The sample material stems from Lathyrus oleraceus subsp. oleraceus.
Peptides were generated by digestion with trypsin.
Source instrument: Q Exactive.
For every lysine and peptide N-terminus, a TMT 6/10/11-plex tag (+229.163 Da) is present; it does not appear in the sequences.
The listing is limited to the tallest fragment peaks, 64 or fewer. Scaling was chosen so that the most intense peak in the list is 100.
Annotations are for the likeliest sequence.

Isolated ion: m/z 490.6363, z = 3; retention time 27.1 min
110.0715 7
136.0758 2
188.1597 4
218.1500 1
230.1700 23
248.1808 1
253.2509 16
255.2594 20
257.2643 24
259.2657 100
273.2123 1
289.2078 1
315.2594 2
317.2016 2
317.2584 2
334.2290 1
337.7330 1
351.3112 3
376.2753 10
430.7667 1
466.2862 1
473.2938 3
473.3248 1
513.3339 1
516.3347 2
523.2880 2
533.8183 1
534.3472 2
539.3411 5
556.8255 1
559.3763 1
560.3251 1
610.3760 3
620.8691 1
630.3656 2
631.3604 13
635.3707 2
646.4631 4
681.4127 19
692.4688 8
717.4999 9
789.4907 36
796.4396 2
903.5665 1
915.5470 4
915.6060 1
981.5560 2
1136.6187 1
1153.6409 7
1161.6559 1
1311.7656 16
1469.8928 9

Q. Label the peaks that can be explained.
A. [(376.2753, "y1 +K"), (539.3411, "y2 +Y"), (610.3760, "y3 +A"), (681.4127, "y4 +A"), (796.4396, "y5 +D"), (317.2016, "b1 +S"), (337.7330, "b2++ +K"), (789.4907, "b3 +D"), (430.7667, "b4++ +A"), (466.2862, "b5++ +A"), (289.2078, "a1"), (646.4631, "a2"), (1469.8928, "parent"), (136.0758, "Y immonium"), (230.1700, "cleaved tag")]

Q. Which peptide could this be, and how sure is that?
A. SKDAAYK
Match confidence: almost certain, 99%

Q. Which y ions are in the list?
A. y1, y2, y3, y4 and y5.